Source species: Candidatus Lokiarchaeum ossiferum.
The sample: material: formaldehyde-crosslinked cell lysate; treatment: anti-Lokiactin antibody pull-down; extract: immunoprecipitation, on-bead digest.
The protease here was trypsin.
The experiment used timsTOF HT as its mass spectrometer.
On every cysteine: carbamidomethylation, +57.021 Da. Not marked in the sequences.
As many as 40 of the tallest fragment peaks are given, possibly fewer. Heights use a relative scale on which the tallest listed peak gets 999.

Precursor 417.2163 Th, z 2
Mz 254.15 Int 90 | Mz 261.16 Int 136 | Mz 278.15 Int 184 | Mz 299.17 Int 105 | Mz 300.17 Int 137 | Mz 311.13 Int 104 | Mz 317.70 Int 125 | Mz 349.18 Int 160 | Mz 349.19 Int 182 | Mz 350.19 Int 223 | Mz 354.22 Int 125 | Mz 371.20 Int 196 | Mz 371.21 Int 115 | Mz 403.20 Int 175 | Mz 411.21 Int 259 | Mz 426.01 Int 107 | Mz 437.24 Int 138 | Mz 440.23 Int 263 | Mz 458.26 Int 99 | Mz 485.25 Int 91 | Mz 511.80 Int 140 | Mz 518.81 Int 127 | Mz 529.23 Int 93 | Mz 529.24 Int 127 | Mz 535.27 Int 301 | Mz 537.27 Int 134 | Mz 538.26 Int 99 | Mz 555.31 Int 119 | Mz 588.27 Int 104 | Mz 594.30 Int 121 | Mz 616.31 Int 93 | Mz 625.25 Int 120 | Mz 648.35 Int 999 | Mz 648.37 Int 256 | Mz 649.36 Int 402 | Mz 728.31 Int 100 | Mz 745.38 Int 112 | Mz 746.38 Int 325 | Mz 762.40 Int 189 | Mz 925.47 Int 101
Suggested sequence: ANIWAMK (confidence 99%)
Theoretical neutral mass: 832.4265 Da | Precursor mass error: -10.2 ppm | Matched intensity: 32% | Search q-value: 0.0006 | From protein: S-methyl-5'-thioadenosine phosphorylase (mtnP, A0ABY6HSH6) | Measured neutral mass: 832.418 Da | Order not shown by the fragments: M6-K7
Labelled peaks: 278.15 is y2, 299.17 is b3, 349.19 is y3, 485.25 is b4, 535.27 is y4, 538.26 is b5-H2O, 648.35 is y5, 745.38 is y6-NH3, 762.40 is y6